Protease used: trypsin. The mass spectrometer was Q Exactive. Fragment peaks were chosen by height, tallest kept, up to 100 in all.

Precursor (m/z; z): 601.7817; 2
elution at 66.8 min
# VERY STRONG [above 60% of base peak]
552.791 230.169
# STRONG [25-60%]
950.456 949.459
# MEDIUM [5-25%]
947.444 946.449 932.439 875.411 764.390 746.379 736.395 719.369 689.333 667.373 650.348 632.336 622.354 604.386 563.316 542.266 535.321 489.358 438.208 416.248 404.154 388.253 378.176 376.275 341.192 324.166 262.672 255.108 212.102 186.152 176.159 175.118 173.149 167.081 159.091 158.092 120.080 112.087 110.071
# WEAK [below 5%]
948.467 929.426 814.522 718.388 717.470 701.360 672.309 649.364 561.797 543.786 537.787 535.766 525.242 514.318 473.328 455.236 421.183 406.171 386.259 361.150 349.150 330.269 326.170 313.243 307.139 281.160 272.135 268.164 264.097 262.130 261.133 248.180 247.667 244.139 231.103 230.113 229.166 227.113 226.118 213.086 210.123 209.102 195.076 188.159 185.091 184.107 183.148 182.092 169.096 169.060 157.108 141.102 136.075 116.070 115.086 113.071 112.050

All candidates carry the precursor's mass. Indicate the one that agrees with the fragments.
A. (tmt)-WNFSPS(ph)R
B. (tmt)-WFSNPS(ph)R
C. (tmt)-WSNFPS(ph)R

Which one? B, (tmt)-WFSNPS(ph)R. Number of matched b and y ions: 3 for A, 5 for B and 3 for C.

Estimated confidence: 99%
Assignments:
m/z 112.087: R-NH3 immonium
m/z 120.080: F immonium
m/z 157.108: y1-H2O
m/z 158.092: y1-NH3
m/z 159.091: W immonium
m/z 175.118: y1
m/z 230.169: tag ion
m/z 244.139: y2-H3PO4
m/z 341.192: y3-H3PO4
m/z 349.150: int FSN
m/z 388.253: a1
m/z 416.248: b1
m/z 455.236: y4-H3PO4
m/z 535.321: a2
m/z 542.266: y5-H3PO4
m/z 552.791: precursor-H3PO4^2
m/z 563.316: b2
m/z 622.354: a3
m/z 632.336: b3-H2O
m/z 650.348: b3
m/z 689.333: y6-H3PO4
m/z 736.395: a4
m/z 746.379: b4-H2O
m/z 764.390: b4